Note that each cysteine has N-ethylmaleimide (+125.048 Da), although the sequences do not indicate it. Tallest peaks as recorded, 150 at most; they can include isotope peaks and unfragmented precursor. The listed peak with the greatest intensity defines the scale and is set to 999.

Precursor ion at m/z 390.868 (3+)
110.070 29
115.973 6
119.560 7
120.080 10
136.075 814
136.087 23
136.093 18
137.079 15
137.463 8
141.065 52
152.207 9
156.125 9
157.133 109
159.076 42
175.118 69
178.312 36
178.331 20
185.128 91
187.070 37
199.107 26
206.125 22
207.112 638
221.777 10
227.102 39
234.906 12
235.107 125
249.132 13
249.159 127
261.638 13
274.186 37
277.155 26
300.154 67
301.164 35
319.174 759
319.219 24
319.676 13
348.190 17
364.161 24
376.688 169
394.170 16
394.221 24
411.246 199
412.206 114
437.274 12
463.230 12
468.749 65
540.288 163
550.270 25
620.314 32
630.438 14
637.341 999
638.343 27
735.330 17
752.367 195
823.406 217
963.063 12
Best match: AYIADPEHVR
Match probability: 0.99
PTMs: none | Formula: C52H79N15O16 | Monoisotopic mass: 1169.5829 Da | Share of listed intensity explained: 93% | Cleavages seen: 8 of 9
Fragment ions: 110.070 imm(H), 136.075 imm(Y), 137.079 imm(Y) M+1, 157.133 int. IA-28, 159.076 int. AD-28, 175.118 y(1), 185.128 int. IA, 187.070 int. AD, 199.107 int. PE-28, 206.125 y(3)^2, 207.112 a(2), 227.102 int. PE, 235.107 b(2), 249.159 int. YI-28, 261.638 y(4)-18^2, 274.186 y(2), 277.155 int. YI, 300.154 int. IAD, 319.174 y(5)^2, 319.676 y(5)^2 M+1, 348.190 b(3), 364.161 int. PEH, 376.688 y(6)^2, 394.221 y(3)-17, 411.246 y(3), 412.206 y(7)^2, 463.230 int. PEHV, 468.749 y(8)^2, 540.288 y(4), 620.314 y(5)-17, 637.341 y(5), 638.343 y(5) M+1, 752.367 y(6), 823.406 y(7)

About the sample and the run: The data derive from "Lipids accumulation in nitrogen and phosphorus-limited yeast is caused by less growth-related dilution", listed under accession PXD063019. Species in the dataset: Yarrowia lipolytica and Rhodotorula toruloides. Recorded for this sample: strain: IFO0880; material: cells; method: label-free data-dependent acquisition, Orbitrap Fusion Lumos. For digestion, trypsin was used. These are HCD spectra.